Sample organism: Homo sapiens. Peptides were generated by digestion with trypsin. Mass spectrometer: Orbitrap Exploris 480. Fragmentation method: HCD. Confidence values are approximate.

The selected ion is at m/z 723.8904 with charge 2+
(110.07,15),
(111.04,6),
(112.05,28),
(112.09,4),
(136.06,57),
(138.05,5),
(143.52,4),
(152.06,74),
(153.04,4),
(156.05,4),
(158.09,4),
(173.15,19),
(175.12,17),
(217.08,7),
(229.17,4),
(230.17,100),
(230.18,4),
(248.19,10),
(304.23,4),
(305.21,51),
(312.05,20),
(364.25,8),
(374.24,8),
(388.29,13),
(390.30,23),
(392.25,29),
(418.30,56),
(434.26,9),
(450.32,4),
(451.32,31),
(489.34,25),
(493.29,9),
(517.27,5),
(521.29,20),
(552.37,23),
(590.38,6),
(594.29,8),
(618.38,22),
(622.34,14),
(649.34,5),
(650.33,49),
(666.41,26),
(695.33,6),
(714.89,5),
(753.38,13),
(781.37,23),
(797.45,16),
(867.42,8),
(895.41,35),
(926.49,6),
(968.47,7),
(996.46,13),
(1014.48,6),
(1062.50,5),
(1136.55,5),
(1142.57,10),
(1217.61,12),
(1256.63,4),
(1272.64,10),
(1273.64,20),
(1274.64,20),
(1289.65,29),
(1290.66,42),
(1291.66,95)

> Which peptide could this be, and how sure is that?
1) [TMTpro]-SEEMNTK[TMTpro] (confidence 99%)

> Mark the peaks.
451.32 is y1; 552.37 is y2; 666.41 is y3; 797.45 is y4; 926.49 is y5; 392.25 is b1; 521.29 is b2; 650.33 is b3; 781.37 is b4; 895.41 is b5; 996.46 is b6; 364.25 is a1; 493.29 is a2; 622.34 is a3; 753.38 is a4; 867.42 is a5; 968.47 is a6; 714.89 is precursor-18^2; 305.21 is whole tag

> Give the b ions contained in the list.
b1, b2, b3, b4, b5 and b6.

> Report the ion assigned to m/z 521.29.
The peak at m/z 521.29 belongs to b2, i.e. the first 2 residues (SE), charge 1+.

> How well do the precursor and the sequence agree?
The expected m/z is 723.8913, making the error -1.3 ppm.

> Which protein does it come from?
Liprin-alpha-1 (PPFIA1, Q13136), residues 297 to 303.